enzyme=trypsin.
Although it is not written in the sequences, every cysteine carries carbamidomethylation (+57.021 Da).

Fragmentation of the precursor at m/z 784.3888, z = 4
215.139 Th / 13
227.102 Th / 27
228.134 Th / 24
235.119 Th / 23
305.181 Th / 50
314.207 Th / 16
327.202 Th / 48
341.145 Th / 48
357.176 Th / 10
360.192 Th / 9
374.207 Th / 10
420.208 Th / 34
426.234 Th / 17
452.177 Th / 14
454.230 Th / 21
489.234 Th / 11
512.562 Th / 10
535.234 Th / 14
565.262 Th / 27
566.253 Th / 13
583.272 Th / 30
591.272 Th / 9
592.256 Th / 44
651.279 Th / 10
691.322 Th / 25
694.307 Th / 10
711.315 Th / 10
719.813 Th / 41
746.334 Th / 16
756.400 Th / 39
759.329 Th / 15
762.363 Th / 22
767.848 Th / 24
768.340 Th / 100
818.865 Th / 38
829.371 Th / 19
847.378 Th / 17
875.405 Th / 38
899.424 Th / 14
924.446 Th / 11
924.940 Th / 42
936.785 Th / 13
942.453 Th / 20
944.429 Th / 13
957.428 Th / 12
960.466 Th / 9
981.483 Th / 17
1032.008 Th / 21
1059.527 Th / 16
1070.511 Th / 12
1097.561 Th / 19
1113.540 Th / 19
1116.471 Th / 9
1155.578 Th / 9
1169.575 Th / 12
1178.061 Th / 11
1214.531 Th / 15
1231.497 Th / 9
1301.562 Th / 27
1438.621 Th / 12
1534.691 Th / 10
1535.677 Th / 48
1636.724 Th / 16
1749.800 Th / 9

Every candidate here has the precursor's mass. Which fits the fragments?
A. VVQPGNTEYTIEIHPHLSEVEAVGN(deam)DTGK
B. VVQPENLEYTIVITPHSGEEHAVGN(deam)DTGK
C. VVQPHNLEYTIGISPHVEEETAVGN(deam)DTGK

B. Matched fragment ions of the b and y series: 9 for A, 26 for B and 8 for C.

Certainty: 98%
Ions assigned: internal-TI at 215.14 | internal-PE at 227.10 | internal-VQ at 228.13 | internal-PH at 235.12 | y3 at 305.18 | internal-TIV at 314.21 | b3 at 327.20 | internal-PEN at 341.15 | internal-ENL at 357.18 | y4 at 420.21 | internal-VQPE at 454.23 | y15(3+) at 512.56 | y5 at 535.23 | internal-PENLE at 583.27 | y6 at 592.26 | y13(2+) at 651.28 | y7 at 691.32 | y14(2+) at 719.81 | internal-PENLEY at 746.33 | y15-H2O(2+) at 759.33 | y8 at 762.36 | y15(2+) at 768.34 | y16(2+) at 818.87 | y17(2+) at 875.41 | y9 at 899.42 | y18(2+) at 924.94 | y26(3+) at 936.79 | y19(2+) at 981.48 | y20(2+) at 1032.01 | y21(2+) at 1113.54 | b10-H2O at 1155.58 | y22(2+) at 1178.06 | y12 at 1214.53 | y13 at 1301.56 | y14 at 1438.62 | y15 at 1535.68 | y16 at 1636.72 | y17 at 1749.80